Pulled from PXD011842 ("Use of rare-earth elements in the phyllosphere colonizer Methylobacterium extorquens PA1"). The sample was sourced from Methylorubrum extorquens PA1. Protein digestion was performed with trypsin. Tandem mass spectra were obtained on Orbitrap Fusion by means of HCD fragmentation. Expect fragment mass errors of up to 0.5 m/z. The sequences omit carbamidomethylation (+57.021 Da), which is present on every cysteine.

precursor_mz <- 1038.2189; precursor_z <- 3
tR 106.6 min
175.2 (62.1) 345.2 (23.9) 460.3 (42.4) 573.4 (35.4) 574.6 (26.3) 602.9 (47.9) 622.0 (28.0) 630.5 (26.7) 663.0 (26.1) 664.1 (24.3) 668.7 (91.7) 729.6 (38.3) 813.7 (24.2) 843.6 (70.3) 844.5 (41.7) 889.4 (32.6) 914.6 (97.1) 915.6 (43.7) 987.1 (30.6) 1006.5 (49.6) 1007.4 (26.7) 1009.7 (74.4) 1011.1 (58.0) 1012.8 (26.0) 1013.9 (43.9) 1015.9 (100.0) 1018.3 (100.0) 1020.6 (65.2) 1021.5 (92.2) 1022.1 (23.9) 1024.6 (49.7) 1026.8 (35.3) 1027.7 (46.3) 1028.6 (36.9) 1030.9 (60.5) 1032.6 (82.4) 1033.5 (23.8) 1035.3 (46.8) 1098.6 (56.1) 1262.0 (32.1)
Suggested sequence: VSVTENKYTSILMGTVQYAIANGVLDAVR
Probability: 90%
Modified residues: none | Elemental formula: C137H226N36O44S
Annotation: y9+ = 914.6 | b12++ = 668.7 | precursor-H2O+++ = 1032.6 | y8+ = 843.6 | y1+ = 175.2 | y11+ = 1098.6 | y10+ = 1027.7 | y9+ isotope = 915.6 | y4+ = 460.3 | y8+ isotope = 844.5 | y7+ = 729.6 | y10+ isotope = 1028.6 | y5+ = 573.4 | y17++ = 889.4 | b6+ = 630.5 | y3+ = 345.2